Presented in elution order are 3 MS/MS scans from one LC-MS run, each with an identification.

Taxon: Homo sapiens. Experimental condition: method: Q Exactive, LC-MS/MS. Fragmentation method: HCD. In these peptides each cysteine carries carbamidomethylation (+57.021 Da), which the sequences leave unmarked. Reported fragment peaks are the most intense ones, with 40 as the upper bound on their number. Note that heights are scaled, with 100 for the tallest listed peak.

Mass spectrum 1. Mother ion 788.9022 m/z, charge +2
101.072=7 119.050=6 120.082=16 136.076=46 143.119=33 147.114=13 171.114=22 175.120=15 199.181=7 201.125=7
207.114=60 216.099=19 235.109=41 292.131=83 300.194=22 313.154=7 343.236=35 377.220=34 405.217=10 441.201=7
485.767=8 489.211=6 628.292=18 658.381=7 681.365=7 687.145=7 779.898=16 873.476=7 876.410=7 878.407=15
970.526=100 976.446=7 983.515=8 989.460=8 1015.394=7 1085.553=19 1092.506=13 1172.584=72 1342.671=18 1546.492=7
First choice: AYGISDPSQISDPVK (prob. 0.99)
Identified fragments: {"y1": 147.114, "y3": 343.236, "y6": 658.381, "y8": 873.476, "y9": 970.526, "y9²⁺": 485.767, "y10": 1085.553, "y11": 1172.584, "b2": 235.109, "b3": 292.131, "b4": 405.217, "a2": 207.114, "a4": 377.220, "prec-H2O²⁺": 779.898, "internal GI-CO": 143.119, "internal GI": 171.114, "internal IS": 201.125, "internal SQ": 216.099, "internal PSQ": 313.154, "immonium Q": 101.072, "immonium Y": 136.076}

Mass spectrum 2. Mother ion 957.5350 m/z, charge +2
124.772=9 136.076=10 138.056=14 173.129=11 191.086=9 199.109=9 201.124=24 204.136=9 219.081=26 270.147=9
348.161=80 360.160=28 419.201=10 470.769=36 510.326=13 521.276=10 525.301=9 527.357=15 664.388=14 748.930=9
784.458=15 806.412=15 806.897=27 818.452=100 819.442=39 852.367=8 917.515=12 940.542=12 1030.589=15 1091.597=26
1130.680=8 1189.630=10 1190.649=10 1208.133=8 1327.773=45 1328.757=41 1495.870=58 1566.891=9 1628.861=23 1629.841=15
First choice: SIM(ox)APAPTVLVPTVSMVGK (prob. 0.99)
Identified fragments: {"y2": 204.136, "y5": 521.276, "y8": 818.452, "y9": 917.515, "y10": 1030.589, "y13": 1327.773, "y13²⁺": 664.388, "y15": 1495.870, "y16": 1566.891, "b2": 201.124, "b3": 348.161, "b4": 419.201, "a2": 173.129, "internal M(ox)A-CO": 191.086, "internal PT": 199.109, "internal M(ox)A": 219.081, "internal APT": 270.147}

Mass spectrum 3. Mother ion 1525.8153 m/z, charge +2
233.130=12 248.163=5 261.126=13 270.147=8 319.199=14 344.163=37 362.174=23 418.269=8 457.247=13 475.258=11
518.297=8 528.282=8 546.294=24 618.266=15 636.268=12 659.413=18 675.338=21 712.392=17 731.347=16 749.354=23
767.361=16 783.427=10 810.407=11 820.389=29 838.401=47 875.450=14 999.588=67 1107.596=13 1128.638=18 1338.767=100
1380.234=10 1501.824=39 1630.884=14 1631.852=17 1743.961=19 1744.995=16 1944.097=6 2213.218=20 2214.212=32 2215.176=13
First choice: EYPYTLAPATSILEYPIEPSGVLGAVATK (prob. 0.90)
Identified fragments: {"y2": 248.163, "y3": 319.199, "y4": 418.269, "y7": 659.413, "y11": 999.588, "y12": 1128.638, "y14": 1338.767, "y15": 1501.824, "y16": 1630.884, "y17": 1743.961, "y19": 1944.097, "y22": 2213.218, "b6": 767.361, "b7": 838.401, "b5-H2O": 636.268, "b6-H2O": 749.354, "b7-H2O": 820.389, "a3": 362.174, "a7": 810.407, "internal YP-CO": 233.130, "internal YP": 261.126, "internal PAT": 270.147, "internal PYTL": 475.258, "internal PYTLA": 546.294, "y22 iso1": 2214.212}